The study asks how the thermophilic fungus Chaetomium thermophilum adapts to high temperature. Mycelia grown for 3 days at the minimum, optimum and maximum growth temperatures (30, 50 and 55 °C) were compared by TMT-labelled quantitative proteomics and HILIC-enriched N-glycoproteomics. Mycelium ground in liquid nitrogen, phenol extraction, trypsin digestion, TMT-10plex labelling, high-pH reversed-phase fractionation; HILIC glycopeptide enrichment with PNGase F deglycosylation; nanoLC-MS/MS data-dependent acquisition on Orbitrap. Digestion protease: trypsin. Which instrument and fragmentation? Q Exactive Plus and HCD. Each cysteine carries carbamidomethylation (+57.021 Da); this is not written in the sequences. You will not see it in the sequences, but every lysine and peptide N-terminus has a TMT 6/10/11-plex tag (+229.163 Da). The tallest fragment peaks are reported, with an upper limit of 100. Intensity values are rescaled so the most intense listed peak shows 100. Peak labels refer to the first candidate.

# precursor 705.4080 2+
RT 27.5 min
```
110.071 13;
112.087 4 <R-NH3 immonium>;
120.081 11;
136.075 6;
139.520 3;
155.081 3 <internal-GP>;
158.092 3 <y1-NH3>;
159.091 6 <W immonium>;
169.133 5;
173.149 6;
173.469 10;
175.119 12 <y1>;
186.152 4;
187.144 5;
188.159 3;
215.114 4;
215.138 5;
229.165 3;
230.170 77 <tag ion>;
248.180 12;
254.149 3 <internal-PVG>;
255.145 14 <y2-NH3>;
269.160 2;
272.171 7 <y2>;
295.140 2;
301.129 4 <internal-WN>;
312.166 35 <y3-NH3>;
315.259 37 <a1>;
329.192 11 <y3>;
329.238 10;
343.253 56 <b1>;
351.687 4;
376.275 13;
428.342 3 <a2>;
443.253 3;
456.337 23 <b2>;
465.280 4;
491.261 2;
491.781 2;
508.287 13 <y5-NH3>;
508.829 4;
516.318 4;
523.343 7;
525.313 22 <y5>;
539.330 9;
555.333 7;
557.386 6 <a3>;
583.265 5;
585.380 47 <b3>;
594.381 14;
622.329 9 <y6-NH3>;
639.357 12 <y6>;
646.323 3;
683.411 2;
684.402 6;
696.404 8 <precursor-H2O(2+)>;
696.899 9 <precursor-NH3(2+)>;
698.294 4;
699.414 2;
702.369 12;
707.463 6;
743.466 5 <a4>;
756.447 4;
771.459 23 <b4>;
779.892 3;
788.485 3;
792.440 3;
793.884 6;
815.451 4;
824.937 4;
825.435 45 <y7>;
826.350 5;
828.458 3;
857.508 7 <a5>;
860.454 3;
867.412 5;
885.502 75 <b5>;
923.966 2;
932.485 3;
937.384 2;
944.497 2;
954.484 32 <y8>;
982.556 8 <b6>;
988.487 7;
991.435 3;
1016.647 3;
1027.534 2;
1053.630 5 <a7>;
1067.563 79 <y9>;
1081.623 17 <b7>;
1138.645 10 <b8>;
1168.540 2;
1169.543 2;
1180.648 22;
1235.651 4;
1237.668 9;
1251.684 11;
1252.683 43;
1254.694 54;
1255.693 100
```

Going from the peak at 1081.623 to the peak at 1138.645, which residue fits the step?
The gap is 57.022, which matches glycine (G), residue mass 57.021.

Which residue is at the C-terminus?
Arginine [R].

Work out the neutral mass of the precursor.
1408.801 Da, from (m/z − 1.00728) × 2.

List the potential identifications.
IIEWNPVGPR
Assignment confidence: 0.99

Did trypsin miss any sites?
Count: 0.

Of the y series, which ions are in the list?
y1, y2, y3, y5, y6, y7, y8 and y9.